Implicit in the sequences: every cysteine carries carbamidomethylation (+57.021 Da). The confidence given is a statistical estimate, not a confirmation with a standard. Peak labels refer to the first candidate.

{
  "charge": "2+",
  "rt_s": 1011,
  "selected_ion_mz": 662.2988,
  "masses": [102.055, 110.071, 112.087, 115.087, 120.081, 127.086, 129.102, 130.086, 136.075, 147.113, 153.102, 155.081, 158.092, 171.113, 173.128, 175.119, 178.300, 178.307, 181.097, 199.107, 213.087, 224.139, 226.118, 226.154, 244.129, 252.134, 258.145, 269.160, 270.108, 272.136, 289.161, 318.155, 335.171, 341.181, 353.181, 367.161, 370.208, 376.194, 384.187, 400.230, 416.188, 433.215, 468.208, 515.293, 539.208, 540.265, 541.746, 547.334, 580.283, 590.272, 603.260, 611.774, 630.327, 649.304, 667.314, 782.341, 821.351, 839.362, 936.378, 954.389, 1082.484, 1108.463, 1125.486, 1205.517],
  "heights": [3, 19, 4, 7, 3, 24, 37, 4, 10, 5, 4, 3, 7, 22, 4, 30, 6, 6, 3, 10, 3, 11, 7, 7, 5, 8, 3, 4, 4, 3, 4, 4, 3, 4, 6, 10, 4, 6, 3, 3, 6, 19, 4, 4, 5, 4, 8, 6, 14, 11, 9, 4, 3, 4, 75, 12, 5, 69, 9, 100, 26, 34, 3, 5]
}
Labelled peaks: [(175.119, "y1+"), (289.161, "y3+"), (376.194, "y4+"), (433.215, "y5+"), (580.283, "y6+"), (667.314, "y7+"), (782.341, "y8+"), (839.362, "y9+"), (954.389, "y10+"), (1125.486, "y11+"), (611.774, "y12++"), (199.107, "b2+"), (370.208, "b3+"), (158.092, "y1-NH3+"), (272.136, "y3-NH3+"), (416.188, "y5-NH3+"), (649.304, "y7-H2O+"), (821.351, "y9-H2O+"), (936.378, "y10-H2O+"), (1108.463, "y11-NH3+"), (1205.517, "y12-NH3+"), (603.260, "y12-NH3++"), (181.097, "b2-H2O+"), (353.181, "b3-NH3+"), (468.208, "b4-NH3+"), (171.113, "a2+"), (269.160, "int. PK[+43.0058]"), (384.187, "int. PK[+43.0058]D"), (112.087, "immonium R-NH3"), (120.081, "immonium F")]
Putative peptide: TPK[+43.0058]DGDSFGSGGR
Conf.: fairly high, 90%
Modified residues: carbamylation on K3
Elemental formula: C53H82N18O22
Theoretical neutral mass: 1322.5851 Da
Explained intensity: 64%
Cleavages seen: 11 of 12
From protein: RanBP2-type domain-containing protein (O3P69_004915, A0AAW0UFL2)
Residues: 124-136
Taxon: Scylla paramamosain
Stretches of unproven order: none

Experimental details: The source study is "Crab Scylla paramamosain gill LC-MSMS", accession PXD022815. Derived from Scylla paramamosain. Protease for the digest: trypsin. Spectra were acquired by HCD fragmentation; the instrument was Orbitrap Fusion Lumos.